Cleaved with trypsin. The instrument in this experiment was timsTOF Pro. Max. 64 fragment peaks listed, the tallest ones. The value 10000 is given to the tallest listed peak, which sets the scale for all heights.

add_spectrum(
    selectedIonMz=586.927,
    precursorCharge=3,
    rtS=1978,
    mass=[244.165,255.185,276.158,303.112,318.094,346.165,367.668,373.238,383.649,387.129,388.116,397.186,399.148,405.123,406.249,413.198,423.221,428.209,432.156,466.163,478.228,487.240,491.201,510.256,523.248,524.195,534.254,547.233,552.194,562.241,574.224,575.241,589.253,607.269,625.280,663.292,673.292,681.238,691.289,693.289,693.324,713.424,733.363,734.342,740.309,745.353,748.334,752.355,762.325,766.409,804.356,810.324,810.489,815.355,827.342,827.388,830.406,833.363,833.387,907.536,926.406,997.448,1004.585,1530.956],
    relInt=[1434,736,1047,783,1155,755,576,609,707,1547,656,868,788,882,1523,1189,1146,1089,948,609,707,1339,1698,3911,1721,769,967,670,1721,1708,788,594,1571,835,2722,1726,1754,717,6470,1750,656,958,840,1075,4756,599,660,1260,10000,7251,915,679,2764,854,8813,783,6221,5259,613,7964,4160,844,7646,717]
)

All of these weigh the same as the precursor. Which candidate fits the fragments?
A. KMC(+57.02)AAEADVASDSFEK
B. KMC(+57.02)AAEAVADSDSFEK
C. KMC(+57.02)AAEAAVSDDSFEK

Selected: C, KMC(+57.02)AAEAAVSDDSFEK.

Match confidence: high, 99%
Marked peaks: 762.325 (b(7)) | 827.342 (y(7)) | 691.289 (b(6)) | 833.363 (b(8)) | 740.309 (y(6)) | 926.406 (y(8)) | 510.256 (y(4)) | 625.280 (y(5)) | 663.292 (a(6)) | 562.241 (b(5)) | 491.201 (b(4)) | 318.094 (internal SDD) | 423.221 (y(3)) | 276.158 (y(2)) | 534.254 (a(5)) | 432.156 (internal C(+57.02)AAE) | 405.123 (internal SDDS) | 815.355 (b(8)-H2O) | 997.448 (y(9)) | 607.269 (y(5)-H2O) | 303.112 (internal C(+57.02)AA) | 810.324 (y(7)-NH3)